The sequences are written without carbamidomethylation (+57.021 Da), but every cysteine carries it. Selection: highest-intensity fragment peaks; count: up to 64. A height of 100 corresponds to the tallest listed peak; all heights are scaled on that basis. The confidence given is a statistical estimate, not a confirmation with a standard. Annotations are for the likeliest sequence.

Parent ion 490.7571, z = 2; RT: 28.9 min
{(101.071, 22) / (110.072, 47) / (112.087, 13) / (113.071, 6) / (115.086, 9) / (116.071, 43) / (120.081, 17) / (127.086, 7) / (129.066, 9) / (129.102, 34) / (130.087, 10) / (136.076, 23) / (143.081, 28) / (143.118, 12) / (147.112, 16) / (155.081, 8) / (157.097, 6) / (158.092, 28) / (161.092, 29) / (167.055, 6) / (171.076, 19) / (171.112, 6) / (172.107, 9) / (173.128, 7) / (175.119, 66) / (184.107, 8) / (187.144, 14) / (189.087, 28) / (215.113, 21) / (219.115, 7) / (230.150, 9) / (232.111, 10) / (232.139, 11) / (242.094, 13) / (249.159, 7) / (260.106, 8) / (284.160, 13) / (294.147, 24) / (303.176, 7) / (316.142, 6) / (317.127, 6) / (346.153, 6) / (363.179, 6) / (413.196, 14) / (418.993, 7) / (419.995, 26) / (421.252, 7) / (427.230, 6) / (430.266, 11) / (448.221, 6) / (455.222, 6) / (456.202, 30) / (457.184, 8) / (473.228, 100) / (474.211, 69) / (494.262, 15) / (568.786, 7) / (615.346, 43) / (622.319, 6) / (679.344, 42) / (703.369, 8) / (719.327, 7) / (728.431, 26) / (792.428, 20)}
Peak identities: y1 (147.11), y2 (294.15), y4 (494.26), y5 (622.32), y6 (679.34), y7 (792.43), b2 (189.09), y1-H2O (129.10), y1-NH3 (130.09), y2-CH4SO (230.15), y4-CH4SO (430.27), y6-CH4SO (615.35), y7-CH4SO (728.43), b2-H2O (171.08), b3-H2O (284.16), a2 (161.09), imm Q (101.07)
Likeliest peptide: STLGQSLM[Oxidation]K, high, 99%
Mods: oxidation on M8
Share of listed intensity explained: 32%
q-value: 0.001
Order not shown by the fragments: S1-T2, S6-L7

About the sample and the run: The proteins underwent trypsin digestion. These are HCD spectra acquired on Q Exactive HF.